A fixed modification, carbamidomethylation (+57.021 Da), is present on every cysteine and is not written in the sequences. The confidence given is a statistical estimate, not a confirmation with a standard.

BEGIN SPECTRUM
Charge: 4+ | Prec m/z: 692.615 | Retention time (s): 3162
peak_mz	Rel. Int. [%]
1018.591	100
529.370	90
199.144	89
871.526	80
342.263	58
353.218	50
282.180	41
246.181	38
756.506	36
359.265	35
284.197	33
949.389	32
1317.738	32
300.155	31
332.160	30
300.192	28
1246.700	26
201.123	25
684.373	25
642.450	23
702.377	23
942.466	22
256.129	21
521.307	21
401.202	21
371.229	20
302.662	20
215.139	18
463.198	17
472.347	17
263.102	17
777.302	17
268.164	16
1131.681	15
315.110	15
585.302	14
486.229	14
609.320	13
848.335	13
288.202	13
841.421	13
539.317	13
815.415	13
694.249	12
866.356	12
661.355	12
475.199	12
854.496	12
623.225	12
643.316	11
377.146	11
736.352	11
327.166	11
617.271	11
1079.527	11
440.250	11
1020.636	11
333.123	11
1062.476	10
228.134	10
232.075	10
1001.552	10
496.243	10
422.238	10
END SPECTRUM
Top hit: VVTAPAYMCATATIADIFDNIGLLVK - 99%
Mods: only the fixed ones | Elemental formula: C125H203N29O37S2 | Monoisotopic mass: 2766.4336 Da | Intensity explained: 69% | Backbone bonds with an ion: 15 of 25 | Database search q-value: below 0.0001 | Organism: Echinococcus multilocularis | Measured neutral mass: 2766.431 Da | Order not fixed by the main ion series: P5-A6, M8-I14, D19-N20, V25-K26
Peaks accounted for:
- 1018.591: y9
- 529.370: y5
- 199.144: b2
- 871.526: y8
- 353.218: b4-H2O
- 282.180: b3-H2O
- 246.181: y2
- 359.265: y3
- 284.197: IGL internal
- 1317.738: y12
- 300.155: IAD internal
- 332.160: PAY internal
- 300.192: b3
- 1246.700: y11
- 201.123: VT internal
- 684.373: b7-H2O
- 642.450: y6
- 702.377: b7
- 521.307: b6-H2O
- 401.202: TIAD internal
- 371.229: b4
- 215.139: TI internal
- 463.198: PAYM internal
- 472.347: y4
- 263.102: FD internal
- 1131.681: y10
- 315.110: CAT-H2O internal
- 539.317: b6
- 815.415: b8-H2O
- 854.496: y8-NH3
- 377.146: FDN internal
- 333.123: CAT internal
- 228.134: NI internal
- 232.075: CA internal

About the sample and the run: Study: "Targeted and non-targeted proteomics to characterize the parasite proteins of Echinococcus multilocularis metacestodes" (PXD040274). Sample from Echinococcus multilocularis. Digestion enzyme: trypsin. Precursor fragmentation: HCD.